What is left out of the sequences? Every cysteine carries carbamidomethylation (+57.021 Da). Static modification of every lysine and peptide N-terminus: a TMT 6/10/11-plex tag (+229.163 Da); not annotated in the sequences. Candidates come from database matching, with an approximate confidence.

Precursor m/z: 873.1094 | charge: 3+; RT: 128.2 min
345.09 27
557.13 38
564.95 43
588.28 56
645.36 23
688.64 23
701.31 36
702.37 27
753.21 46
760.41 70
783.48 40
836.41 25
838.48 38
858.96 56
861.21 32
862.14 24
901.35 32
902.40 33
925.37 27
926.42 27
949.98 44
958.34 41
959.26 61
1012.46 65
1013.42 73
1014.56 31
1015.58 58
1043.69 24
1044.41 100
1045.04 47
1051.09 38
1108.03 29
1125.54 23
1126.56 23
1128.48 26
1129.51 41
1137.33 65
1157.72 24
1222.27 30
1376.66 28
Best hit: no confident match

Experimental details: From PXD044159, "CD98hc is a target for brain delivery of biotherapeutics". Organism(s): Homo sapiens. Proteins were cut into peptides with trypsin. Spectra from Orbitrap Fusion, fragmentation method CID. Fragment m/z values are accurate only to about 0.5.